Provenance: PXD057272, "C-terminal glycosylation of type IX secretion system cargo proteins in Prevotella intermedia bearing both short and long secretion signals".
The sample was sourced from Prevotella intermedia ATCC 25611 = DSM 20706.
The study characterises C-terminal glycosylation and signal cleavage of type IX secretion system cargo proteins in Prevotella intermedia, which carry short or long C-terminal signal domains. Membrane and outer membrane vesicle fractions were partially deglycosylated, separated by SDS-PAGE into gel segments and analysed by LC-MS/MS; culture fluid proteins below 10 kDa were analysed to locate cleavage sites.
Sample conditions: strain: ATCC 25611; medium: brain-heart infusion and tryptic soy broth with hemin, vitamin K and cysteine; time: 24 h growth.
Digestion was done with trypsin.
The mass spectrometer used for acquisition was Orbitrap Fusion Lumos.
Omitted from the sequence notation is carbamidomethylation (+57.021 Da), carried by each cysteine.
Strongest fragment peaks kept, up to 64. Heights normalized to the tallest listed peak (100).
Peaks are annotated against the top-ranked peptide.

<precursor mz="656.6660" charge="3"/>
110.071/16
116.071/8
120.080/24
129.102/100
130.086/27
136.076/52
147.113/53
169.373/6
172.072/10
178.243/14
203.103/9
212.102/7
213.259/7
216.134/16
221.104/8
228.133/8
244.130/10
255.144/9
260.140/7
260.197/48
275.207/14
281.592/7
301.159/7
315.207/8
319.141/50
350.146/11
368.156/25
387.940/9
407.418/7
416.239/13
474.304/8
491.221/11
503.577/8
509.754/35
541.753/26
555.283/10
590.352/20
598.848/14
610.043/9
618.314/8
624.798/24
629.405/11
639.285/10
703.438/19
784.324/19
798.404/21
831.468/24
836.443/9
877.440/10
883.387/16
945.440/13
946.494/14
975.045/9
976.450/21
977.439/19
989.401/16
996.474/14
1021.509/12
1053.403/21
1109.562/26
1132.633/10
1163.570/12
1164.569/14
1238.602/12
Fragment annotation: 147.113 y1 | 629.405 y5 | 315.207 y5^2 | 831.468 y7 | 416.239 y7^2 | 946.494 y8 | 1109.562 y9 | 555.283 y9^2 | 1238.602 y10 | 216.134 b2 | 129.102 y1-H2O | 130.086 y1-NH3 | 136.076 imm Y
First choice: SKTWNLEYDSDNRLVK (0.90)
Modified residues: none | Theoretical neutral mass: 1966.9749 Da | Mass error: +0.7 ppm | Explained intensity: 33% | Bond coverage: 7 of 15 | Protein match: DUF4595 domain-containing protein (CTI18_00550, A0A2G8I8W0) | Residues: 134-149 | Organism: Prevotella intermedia | Order not fixed by the main ion series: S1-K2, T3-L6, S10-D11, N12-V15
Likely interfering peptide: TEHM(ox)FFEDLK, charge 2, m/z 656.80; its peaks: 260.197 y2 | 368.156 b3 | 798.404 y6 | 945.440 y7 | 1053.403 b8